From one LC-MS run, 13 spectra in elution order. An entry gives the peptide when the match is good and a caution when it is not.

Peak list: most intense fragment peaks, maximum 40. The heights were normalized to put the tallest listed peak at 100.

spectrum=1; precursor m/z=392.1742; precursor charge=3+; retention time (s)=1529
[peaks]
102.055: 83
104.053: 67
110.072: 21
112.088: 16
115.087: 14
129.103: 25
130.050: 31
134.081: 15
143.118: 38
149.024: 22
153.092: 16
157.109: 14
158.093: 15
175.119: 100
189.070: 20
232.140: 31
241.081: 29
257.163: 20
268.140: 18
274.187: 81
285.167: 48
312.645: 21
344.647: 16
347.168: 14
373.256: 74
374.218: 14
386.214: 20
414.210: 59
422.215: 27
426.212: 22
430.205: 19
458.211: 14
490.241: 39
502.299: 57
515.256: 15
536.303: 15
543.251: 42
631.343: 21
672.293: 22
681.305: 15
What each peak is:
104.053: Imm-M
110.072: Imm-H
112.088: Imm-R-NH3
157.109: y(1)-H2O
158.093: y(1)-NH3
175.119: y(1)
189.070: b(2)
312.645: b(7)++
344.647: y(5)++
347.168: y(2)
426.212: y(8)-CH4SO++
430.205: b(5)
458.211: y(8)++
681.305: b(8)
Peptide: MGAGLGHGM[+15.9949]D[+57.0215]R - 45% or MGAGLGH[+57.0215]GM[+15.9949]DR - 25%
The peaks do not settle the modification site.
Measured neutral mass: 1173.501 Da

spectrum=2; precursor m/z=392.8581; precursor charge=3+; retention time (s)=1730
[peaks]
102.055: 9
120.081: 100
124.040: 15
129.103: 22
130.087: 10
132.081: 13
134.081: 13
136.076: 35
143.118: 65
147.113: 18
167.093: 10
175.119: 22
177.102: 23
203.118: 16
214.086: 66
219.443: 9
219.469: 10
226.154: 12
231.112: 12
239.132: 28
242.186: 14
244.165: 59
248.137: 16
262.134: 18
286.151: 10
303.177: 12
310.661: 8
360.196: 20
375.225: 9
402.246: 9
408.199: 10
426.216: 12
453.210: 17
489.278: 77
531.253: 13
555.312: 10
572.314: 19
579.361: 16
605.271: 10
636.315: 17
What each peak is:
102.055: Imm-E
120.081: Imm-F
129.103: y(1)-H2O
130.087: y(1)-NH3
147.113: y(1)
177.102: a(1)
226.154: y(2)-H2O
244.165: y(2)
572.314: y(5)
605.271: b(4)
Peptide: [+57.0215]-FREDEQAPK - 15% or FRE[+57.0215]DEQAPK - 15% or FRED[+57.0215]EQAPK - 10%
The peaks do not settle the modification site.
Measured neutral mass: 1175.552 Da

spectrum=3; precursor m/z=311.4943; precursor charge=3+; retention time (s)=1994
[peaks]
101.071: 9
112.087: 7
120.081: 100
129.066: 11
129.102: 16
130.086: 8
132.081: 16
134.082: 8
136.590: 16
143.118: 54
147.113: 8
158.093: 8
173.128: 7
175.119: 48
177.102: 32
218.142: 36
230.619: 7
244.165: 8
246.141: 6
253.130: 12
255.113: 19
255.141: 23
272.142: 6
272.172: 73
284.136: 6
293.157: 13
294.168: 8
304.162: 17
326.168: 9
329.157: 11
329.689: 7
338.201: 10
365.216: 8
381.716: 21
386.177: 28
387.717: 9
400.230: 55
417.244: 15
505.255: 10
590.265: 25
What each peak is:
101.071: int(GA-CO)
112.087: Imm-R-NH3
120.081: Imm-F
129.066: int(GA)
136.590: y(2)++
158.093: y(1)-NH3
175.119: y(1)
272.172: y(2)
329.157: b(2)
386.177: b(3)
400.230: y(4)
590.265: b(5)
Peptide: [+57.0215]-DRGFGAPR - 55% or D[+57.0215]RGFGAPR - 15%
The peaks do not settle the modification site.
Measured neutral mass: 931.461 Da

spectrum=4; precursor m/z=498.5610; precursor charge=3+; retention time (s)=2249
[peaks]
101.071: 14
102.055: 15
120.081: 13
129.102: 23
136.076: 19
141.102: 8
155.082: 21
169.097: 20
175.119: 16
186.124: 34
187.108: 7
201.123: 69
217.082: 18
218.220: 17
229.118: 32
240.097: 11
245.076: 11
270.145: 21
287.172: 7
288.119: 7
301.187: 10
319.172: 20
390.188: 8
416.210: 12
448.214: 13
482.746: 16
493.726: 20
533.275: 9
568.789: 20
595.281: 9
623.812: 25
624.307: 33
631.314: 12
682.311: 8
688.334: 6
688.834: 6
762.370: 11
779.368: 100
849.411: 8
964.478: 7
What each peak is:
102.055: Imm-E
175.119: y(1)
217.082: a(2)
245.076: b(2)
416.210: y(7)-H2O++
762.370: y(6)
849.411: y(7)
Peptide: DETGELSSADE[+57.0215]KR - 20% or DETGELSSAD[+57.0215]EKR - 15%
The peaks do not settle the modification site.
Measured neutral mass: 1492.661 Da

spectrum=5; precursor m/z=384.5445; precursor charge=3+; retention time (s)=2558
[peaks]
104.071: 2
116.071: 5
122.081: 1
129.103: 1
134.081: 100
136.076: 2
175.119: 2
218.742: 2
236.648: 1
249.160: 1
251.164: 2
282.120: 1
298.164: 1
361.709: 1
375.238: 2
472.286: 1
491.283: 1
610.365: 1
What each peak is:
175.119: y(1)
236.648: y(4)++
375.238: y(3)
472.286: y(4)
Peptide: VSH[+57.0215]ELGPSLR - 20% or [+57.0215]-VSHELGPSLR - 15% or VSHE[+57.0215]LGPSLR - 5%
The peaks do not settle the modification site.
Measured neutral mass: 1150.612 Da

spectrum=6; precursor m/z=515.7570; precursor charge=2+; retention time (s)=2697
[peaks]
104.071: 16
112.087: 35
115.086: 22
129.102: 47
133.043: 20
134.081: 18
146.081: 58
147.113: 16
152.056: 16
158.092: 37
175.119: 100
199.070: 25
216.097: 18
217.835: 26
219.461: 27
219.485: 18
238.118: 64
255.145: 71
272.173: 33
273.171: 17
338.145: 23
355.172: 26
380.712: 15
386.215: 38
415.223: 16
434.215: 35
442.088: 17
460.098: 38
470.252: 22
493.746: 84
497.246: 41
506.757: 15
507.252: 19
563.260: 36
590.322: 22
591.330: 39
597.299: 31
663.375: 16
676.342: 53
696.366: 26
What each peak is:
112.087: Imm-R-NH3
133.043: Imm-C(cam)
158.092: y(1)-NH3
175.119: y(1)
199.070: b(2)
338.145: b(3)-NH3
355.172: b(3)
434.215: y(3)
506.757: prec-H2O++
563.260: y(4)
597.299: b(5)
676.342: y(5)
696.366: b(6)
Peptide: TD[-18.0106]RLEVC[+57.0215]R - 55% or T[-18.0106]DRLEVC[+57.0215]R - 35%
The peaks do not settle the modification site.
Source protein: Muscleblind-like protein 1 (MBNL1, Q9NR56)
Species: Homo sapiens
Measured neutral mass: 1029.499 Da

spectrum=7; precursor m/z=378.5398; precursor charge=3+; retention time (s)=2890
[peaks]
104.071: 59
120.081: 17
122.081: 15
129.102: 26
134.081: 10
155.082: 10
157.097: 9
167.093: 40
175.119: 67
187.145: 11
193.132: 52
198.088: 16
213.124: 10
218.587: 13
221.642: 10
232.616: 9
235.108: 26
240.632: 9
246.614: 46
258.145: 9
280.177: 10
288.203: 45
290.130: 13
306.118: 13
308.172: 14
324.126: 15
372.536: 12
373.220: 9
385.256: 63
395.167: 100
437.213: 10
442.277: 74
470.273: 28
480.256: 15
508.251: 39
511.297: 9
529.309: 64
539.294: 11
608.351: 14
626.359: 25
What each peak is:
155.082: int(GP)
175.119: y(1)
193.132: y(3)++
198.088: b(3)++
221.642: y(4)++
288.203: y(2)
372.536: prec-H2O+++
385.256: y(3)
395.167: b(3)
442.277: y(4)
480.256: b(9)++
508.251: b(4)
511.297: y(5)-H2O
529.309: y(5)
608.351: y(6)-H2O
626.359: y(6)
Peptide: [+57.0215]-AEHIPSGPLR - 55% or AEH[+57.0215]IPSGPLR - 15%
The peaks do not settle the modification site.
Measured neutral mass: 1132.598 Da

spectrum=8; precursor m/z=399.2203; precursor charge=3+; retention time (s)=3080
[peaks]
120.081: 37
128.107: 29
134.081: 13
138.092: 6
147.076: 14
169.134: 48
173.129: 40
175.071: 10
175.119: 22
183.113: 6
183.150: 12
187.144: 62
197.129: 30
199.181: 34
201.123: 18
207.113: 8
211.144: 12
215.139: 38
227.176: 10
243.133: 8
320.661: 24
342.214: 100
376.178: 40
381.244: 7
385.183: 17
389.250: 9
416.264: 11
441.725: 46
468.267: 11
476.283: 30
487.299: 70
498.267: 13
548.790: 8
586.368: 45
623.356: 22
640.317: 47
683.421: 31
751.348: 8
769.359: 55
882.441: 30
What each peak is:
173.129: a(2)
175.119: y(1)
183.113: b(2)-H2O
201.123: b(2)
320.661: y(5)++
376.178: y(6)-H2O++
385.183: y(6)++
441.725: y(7)++
468.267: y(3)
498.267: y(8)++
548.790: y(9)++
640.317: y(5)
751.348: y(6)-H2O
769.359: y(6)
882.441: y(7)
Peptide: VTLLEGDH[+57.0215]VR - 70%
Measured neutral mass: 1194.639 Da

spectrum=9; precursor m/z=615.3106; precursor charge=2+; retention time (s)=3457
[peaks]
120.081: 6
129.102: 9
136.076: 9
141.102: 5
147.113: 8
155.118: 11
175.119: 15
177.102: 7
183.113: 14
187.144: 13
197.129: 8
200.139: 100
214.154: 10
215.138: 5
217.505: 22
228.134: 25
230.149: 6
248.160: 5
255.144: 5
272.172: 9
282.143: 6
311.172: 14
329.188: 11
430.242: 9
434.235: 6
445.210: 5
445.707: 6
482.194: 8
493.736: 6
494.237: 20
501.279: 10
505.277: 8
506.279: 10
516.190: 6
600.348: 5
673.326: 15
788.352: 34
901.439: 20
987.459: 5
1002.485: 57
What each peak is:
175.119: y(1)
187.144: int(IT-CO)
197.129: int(IT-H2O)
200.139: a(2)
215.138: int(IT)
228.134: b(2)
255.144: y(2)-NH3
272.172: y(2)
311.172: b(3)-H2O
430.242: y(4)
501.279: y(5)
673.326: y(6)
788.352: y(7)
901.439: y(8)
1002.485: y(9)
Peptide: NITLDD[+57.0215]ASAPR - 75%
Measured neutral mass: 1228.607 Da

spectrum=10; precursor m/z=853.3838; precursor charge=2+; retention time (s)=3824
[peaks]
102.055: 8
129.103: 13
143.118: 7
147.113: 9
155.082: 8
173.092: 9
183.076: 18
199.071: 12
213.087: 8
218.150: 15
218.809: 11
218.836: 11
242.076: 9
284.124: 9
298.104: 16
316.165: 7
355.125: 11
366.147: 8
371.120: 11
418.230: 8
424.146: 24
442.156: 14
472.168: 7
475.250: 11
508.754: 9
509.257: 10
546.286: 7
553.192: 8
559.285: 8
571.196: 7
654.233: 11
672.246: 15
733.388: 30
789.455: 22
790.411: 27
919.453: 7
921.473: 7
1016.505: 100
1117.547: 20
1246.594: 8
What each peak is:
102.055: a(1)
129.103: y(1)-H2O
147.113: y(1)
173.092: a(2)
183.076: b(2)-H2O
218.150: y(2)
298.104: b(3)-H2O
316.165: int(PFA)
355.125: b(4)-H2O
442.156: b(5)-H2O
475.250: y(4)
508.754: y(9)++
509.257: y(9)++ 13C
546.286: y(5)
559.285: y(10)++
571.196: b(6)-H2O
672.246: b(7)-H2O
790.411: y(7)
919.453: y(8)
1016.505: y(9)
1117.547: y(10)
1246.594: y(11)
Peptide: EADGSETPEPFAAE[+57.0215]AK - 70%
Measured neutral mass: 1704.753 Da

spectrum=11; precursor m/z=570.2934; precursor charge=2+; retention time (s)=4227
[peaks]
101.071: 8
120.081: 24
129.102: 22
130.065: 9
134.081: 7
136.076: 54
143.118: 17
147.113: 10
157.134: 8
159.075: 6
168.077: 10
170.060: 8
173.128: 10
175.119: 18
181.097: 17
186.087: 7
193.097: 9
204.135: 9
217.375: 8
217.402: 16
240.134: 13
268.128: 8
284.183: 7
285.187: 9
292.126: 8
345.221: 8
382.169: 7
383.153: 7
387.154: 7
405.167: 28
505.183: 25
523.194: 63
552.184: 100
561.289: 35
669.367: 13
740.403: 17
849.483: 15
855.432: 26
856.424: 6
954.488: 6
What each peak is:
101.071: a(1)
168.077: b(2)-H2O
175.119: y(1)
186.087: b(2)
268.128: b(3)-NH3
345.221: y(3)
382.169: b(4)-H2O
383.153: b(4)-NH3
561.289: prec-H2O++
669.367: y(6)
740.403: y(7)
855.432: y(8)
Peptide: QGVDAD[-18.0106]INGLR - 85%
Theoretical neutral mass: 1138.5731 Da
Bond coverage: 6 of 10
Source protein: Keratin, type I cytoskeletal 9 (KRT9, P35527)
Species: Homo sapiens
Measured neutral mass: 1138.572 Da

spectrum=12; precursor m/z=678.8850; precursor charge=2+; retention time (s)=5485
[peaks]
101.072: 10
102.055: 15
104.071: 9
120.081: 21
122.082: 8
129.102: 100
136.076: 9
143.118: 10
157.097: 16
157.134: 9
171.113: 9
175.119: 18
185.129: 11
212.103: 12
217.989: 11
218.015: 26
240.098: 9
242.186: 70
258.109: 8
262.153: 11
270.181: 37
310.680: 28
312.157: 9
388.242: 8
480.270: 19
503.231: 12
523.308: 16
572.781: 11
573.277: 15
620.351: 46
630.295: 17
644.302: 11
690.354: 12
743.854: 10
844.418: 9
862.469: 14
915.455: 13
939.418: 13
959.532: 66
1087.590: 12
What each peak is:
101.072: Imm-Q
129.102: a(1)
136.076: Imm-Y
157.097: b(1)
175.119: y(1)
242.186: a(2)
270.181: b(2)
480.270: y(9)++
959.532: y(9)
1087.590: y(10)
Peptide: [+57.0215]-VLQPPSILYGGR - 35%
Measured neutral mass: 1355.755 Da

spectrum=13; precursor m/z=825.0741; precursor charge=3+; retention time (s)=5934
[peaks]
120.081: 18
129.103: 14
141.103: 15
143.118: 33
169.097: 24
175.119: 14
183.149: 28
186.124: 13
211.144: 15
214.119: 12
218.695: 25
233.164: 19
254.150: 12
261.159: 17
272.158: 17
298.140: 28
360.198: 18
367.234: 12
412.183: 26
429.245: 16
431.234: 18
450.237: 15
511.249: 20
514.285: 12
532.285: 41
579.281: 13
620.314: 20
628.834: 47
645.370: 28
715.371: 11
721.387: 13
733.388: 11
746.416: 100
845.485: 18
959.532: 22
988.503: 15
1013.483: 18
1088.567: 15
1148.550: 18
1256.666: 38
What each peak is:
129.103: y(1)-H2O
143.118: a(1)
254.150: b(2)-H2O
272.158: b(2)
367.234: b(3)-H2O
450.237: y(4)
514.285: b(4)
579.281: y(5)
1013.483: b(9)
1148.550: y(10)
Peptide: [+57.0215]-ITLEGPTEDVNVAQEQIEGM[+15.9949]VK - 35%
Measured neutral mass: 2472.200 Da

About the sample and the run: Species of origin: Homo sapiens. The sample: material: CD4+ T helper cells (TH0 culture); treatment: UV crosslinking; extract: oligo-dT RNA interactome capture eluate, RNase treated. Digestion: trypsin. Setup: Q Exactive HF, HCD.